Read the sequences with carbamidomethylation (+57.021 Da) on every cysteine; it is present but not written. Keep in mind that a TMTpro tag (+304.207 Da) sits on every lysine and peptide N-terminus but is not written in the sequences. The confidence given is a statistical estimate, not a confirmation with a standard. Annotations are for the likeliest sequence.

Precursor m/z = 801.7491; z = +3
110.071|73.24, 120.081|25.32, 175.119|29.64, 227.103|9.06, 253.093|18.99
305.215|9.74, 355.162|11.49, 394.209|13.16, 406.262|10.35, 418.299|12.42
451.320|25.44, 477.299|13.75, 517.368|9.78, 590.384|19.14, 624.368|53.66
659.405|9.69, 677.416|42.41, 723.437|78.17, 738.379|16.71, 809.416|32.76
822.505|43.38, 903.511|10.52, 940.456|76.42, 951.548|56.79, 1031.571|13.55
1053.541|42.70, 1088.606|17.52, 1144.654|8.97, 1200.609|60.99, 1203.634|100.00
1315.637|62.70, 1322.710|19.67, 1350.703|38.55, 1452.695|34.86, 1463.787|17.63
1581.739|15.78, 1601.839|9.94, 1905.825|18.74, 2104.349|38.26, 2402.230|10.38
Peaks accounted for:
| m/z | ion |
|---|---|
| 110.071 | imm(H) |
| 120.081 | imm(F) |
| 175.119 | y1 |
| 253.093 | int. HD |
| 305.215 | tag ion |
| 406.262 | b1 |
| 477.299 | b2 |
| 624.368 | b3 |
| 723.437 | b4 |
| 738.379 | y6 |
| 809.416 | y7 |
| 822.505 | b5 |
| 940.456 | y8 |
| 951.548 | b6 |
| 1053.541 | y9 |
| 1088.606 | b7 |
| 1200.609 | y10 |
| 1203.634 | b8 |
| 1315.637 | y11 |
| 1322.710 | a9 |
| 1350.703 | b9 |
| 1452.695 | y12 |
| 1463.787 | b10 |
| 1581.739 | y13 |
Candidates:
* TAFVVEHDFIMATYLADR (prob. 99%)
Mods: only the fixed ones
Precursor mass error: -0.4 ppm
Bond coverage: 13 of 17
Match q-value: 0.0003
Protein: ATP-binding cassette sub-family E member 1 (Abce1, A6IYH8)
Location: 514-531
Taxon: Rattus norvegicus
Measured neutral mass: 2402.225 Da

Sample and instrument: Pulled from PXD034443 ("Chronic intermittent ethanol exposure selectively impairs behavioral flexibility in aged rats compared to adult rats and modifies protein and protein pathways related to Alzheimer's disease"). Material from Rattus norvegicus was analysed. Conditions of this sample: material: hippocampus; time: young adult (8 weeks old at start); tmt mix: ethanol gavage and water gavage rats; fraction: 4. Proteins were digested with trypsin. The mass spectrometer was Q Exactive HF.